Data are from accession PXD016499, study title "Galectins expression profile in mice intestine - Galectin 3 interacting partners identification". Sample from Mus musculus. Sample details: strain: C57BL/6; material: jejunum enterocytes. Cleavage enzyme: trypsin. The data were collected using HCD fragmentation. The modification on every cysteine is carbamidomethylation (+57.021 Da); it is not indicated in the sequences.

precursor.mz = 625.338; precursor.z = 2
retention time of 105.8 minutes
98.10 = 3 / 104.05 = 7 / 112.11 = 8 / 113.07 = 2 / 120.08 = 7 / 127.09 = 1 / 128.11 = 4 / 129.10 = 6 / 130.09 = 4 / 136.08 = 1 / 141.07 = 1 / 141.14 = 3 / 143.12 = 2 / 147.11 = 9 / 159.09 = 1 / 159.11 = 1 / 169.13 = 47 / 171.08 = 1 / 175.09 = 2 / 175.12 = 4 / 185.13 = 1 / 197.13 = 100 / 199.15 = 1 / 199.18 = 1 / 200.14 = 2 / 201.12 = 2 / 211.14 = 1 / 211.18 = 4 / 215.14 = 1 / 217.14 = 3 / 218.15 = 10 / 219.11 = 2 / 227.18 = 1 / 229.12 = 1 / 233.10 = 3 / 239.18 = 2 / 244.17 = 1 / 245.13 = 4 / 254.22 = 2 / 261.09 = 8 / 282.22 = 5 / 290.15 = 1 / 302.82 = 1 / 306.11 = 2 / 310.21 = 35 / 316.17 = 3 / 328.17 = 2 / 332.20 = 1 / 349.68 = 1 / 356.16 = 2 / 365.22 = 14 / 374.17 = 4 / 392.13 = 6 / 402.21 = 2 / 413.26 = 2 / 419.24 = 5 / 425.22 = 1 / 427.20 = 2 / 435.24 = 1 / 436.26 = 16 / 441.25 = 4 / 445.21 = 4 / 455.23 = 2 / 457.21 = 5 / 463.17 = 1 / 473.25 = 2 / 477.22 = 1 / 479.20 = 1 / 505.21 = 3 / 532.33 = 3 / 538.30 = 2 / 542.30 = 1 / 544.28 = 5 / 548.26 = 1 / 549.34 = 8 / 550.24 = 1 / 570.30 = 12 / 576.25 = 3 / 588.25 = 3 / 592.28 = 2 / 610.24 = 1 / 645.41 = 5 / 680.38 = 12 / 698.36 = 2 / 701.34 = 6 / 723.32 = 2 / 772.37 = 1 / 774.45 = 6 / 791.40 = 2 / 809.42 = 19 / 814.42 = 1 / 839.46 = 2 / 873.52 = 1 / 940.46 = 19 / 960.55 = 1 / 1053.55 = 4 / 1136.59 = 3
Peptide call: ILTKMAEMQGK
P(correct): 90%
Runners-up: nothing close
Modified residues: none; Molecular formula: C53H96N14O16S2; Theoretical neutral mass: 1248.6570 Da; Share of listed intensity explained: 13%; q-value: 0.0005; Stretches of unproven order: T3-A6, E7-M8, Q9-G10
Fragment assignments: 104.05 (immonium M); 129.10 (y_1-H2O); 130.09 (y_1-NH3); 147.11 (y_1); 199.18 (a_2); 227.18 (b_2); 310.21 (b_3-H2O); 332.20 (y_3); 592.28 (y_5); 1136.59 (y_10)